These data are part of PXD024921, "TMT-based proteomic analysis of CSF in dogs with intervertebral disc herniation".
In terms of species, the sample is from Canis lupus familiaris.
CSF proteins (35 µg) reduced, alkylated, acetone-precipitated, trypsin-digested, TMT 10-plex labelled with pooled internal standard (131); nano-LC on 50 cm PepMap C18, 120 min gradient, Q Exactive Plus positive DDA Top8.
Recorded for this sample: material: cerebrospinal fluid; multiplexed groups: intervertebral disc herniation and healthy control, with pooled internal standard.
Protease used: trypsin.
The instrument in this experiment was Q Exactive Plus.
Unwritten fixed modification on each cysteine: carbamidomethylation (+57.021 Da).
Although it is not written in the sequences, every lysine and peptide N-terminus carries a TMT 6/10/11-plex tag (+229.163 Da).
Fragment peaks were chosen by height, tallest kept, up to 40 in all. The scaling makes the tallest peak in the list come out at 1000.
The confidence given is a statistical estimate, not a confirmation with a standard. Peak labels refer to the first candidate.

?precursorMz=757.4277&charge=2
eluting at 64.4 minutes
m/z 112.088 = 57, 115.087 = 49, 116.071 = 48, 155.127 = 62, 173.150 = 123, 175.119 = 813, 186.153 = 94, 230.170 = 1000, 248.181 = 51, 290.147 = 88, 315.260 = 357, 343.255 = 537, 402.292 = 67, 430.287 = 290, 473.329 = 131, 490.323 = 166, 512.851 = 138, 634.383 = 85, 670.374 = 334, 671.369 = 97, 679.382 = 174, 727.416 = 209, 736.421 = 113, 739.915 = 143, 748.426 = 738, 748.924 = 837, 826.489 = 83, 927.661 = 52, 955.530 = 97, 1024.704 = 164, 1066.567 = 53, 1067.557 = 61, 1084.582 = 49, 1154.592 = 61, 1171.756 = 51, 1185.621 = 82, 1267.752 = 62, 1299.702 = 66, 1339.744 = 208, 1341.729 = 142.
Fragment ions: 112.088 immonium R-NH3 | 175.119 y1+ | 230.170 whole tag | 290.147 y2+ | 315.260 a1+ | 343.255 b1+ | 402.292 a2+ | 430.287 b2+ | 670.374 b10++ | 748.426 precursor-H2O++ | 748.924 precursor-NH3++ | 826.489 b6+ | 955.530 b7+ | 1066.567 y9-H2O+ | 1067.557 y9-NH3+ | 1084.582 y9+ | 1154.592 y10-NH3+ | 1339.744 b10+
Potential peptides:
  LSPLGEELRDR (0.99)
PTMs: only the fixed ones | Bonds covered: 6 of 10 | Protein: Apolipoprotein A-I (APOA1, A0A8C0Q1U9) | Residues: 164-174 | Species: Canis lupus | Observed mass: 1512.841 Da | Order not fixed by the main ion series: P3-E6, L8-R9